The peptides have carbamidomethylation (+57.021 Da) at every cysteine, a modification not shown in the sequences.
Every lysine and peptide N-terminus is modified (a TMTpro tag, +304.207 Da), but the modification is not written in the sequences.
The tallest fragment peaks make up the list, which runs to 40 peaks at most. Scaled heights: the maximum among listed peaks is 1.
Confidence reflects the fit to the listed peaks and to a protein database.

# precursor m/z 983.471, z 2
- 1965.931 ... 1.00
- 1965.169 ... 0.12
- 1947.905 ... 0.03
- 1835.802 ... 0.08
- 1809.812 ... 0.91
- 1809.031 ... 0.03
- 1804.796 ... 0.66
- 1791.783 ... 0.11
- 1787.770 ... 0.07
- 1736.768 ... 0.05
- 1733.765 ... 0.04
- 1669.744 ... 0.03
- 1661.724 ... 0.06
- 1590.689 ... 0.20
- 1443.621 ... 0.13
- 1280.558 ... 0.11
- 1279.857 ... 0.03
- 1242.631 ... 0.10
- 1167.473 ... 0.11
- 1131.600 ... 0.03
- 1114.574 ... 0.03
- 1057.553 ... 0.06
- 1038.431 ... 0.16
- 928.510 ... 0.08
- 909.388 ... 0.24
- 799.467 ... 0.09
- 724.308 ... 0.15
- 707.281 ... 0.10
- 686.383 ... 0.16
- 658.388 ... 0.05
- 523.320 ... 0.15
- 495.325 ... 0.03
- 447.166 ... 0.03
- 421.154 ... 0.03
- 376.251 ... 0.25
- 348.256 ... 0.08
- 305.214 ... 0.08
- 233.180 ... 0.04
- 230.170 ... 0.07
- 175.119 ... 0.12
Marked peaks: y1+ = 175.119 | y5+ = 724.308 | y7+ = 909.388 | y8+ = 1038.431 | y9+ = 1167.473 | y10+ = 1280.558 | y11+ = 1443.621 | y12+ = 1590.689 | b1+ = 376.251 | b2+ = 523.320 | b3+ = 686.383 | b4+ = 799.467 | b5+ = 928.510 | b6+ = 1057.553 | b7+ = 1114.574 | b8+ = 1242.631 | y3-NH3+ = 447.166 | y5-NH3+ = 707.281 | a1+ = 348.256 | a2+ = 495.325 | a3+ = 658.388 | precursor+ = 1965.931 | int. PYC = 421.154 | cleaved tag = 305.214
ID: AFYIEEGQPYCER
Match confidence: almost certain, 99%
PTMs: only the fixed ones
Formula: C82[13C]7H129N19[15N]2O27S
Share of listed intensity explained: 60%
Bond coverage: 9 of 12
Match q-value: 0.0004
Protein: PDZ and LIM domain protein 7 (PDLIM7, A0A9F2N545)
Residues: 342-354
Measured neutral mass: 1964.927 Da
Order taken from the database: P9-E12

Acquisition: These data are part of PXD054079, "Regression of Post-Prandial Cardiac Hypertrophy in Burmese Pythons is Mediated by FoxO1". Sample source (organism): Python bivittatus. Sample details: material: heart ventricle tissue; mixed: pooled feeding timepoints (TMT multiplex). Enzyme used for proteolysis: trypsin. Spectra from Q Exactive HF-X. Fragment peaks have been charge-reduced to 1+ wherever their charge could be determined.